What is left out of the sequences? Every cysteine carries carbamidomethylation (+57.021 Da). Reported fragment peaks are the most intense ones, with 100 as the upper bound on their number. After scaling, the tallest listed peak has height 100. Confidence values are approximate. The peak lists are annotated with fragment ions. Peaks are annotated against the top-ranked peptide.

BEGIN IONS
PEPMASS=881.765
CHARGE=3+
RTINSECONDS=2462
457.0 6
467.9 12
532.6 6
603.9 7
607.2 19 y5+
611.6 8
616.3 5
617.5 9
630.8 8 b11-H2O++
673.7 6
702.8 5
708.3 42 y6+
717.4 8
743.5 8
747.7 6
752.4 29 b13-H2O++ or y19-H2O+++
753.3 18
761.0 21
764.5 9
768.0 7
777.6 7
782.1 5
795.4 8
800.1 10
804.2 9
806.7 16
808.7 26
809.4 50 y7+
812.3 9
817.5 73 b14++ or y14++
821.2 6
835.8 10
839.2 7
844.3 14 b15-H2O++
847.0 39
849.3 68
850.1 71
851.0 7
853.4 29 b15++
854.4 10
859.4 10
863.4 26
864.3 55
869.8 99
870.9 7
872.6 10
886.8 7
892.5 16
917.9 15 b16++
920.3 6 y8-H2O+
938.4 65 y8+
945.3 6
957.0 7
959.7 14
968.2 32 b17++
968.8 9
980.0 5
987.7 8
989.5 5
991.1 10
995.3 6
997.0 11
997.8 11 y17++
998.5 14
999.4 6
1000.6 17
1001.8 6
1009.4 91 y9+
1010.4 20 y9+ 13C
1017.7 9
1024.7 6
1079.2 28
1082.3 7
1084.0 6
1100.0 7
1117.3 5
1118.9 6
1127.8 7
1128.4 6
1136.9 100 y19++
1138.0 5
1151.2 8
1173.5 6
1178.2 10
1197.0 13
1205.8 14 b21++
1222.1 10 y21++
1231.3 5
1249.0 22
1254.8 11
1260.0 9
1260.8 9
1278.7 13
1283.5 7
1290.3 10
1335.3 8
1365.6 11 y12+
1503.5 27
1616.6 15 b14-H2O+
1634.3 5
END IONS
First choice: EAGIDYDMNRINEIAETTPYLSK (prob. 99%)
Molecular formula: C114H179N29O41S
Monoisotopic mass: 2642.2534 Da
Bond coverage: 10 of 22
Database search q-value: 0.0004
Protein: Dihydroxy-acid dehydratase (ilvD, A0A2T5IPE6)
Species: Trichococcus patagoniensis
Order taken from the database: E1-A2, G3-I4, D5-Y6, D7-I11, N12-I14, P19-L21, S22-K23

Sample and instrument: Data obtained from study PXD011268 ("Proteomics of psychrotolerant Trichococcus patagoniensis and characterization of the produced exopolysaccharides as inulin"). Organism(s): Trichococcus patagoniensis. Sample conditions: strain: DSM 18806T; material: cells; treatment: growth at 0 °C; extract: French press lysate, in-gel tryptic digest; fraction: gel slice b. Digest: trypsin. Fragment spectra were generated by CID and measured on LTQ Orbitrap. Expect fragment mass errors of up to 0.5 m/z.